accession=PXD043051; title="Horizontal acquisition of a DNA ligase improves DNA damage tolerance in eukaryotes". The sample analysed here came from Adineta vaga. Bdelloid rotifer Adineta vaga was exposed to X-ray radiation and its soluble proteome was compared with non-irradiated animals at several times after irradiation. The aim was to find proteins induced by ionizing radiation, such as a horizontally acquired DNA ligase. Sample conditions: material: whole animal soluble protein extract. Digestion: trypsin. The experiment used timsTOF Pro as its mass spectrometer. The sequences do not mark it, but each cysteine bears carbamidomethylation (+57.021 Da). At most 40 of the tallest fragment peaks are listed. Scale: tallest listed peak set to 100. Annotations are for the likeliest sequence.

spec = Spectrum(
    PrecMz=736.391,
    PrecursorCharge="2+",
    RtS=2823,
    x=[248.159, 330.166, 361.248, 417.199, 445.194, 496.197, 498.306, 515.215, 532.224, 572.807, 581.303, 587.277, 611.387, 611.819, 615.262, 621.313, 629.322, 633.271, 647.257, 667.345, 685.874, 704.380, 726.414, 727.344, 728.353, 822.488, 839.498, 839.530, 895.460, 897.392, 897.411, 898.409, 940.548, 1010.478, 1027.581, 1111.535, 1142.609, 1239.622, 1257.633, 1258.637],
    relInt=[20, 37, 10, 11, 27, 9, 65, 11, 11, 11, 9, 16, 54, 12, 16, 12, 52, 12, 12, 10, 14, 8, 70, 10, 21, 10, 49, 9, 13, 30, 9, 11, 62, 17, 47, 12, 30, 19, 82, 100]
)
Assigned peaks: 1258.637 is y(11) 13C | 1257.633 is y(11) | 726.414 is y(6) | 498.306 is y(4) | 940.548 is y(8) | 611.387 is y(5) | 629.322 is y(11)^2+ | 839.498 is y(7) | 1027.581 is y(9) | 330.166 is b(3) | 1142.609 is y(10) | 445.194 is b(4) | 728.353 is b(7)-H2O | 248.159 is y(2) | 1239.622 is y(11)-H2O | 615.262 is b(6)-H2O | 685.874 is y(12)^2+ | 633.271 is b(6) | 1111.535 is b(10) | 532.224 is b(5) | 417.199 is a(4) | 361.248 is y(3)
Sequences that fit:
1. TIDDSTIDIHLTK (confidence 99%)
Mods: none | Molecular formula: C63H106N16O24 | Explained intensity: 79% | Bonds covered: 11 of 12 | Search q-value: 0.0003 | Order not fixed by the main ion series: T12-K13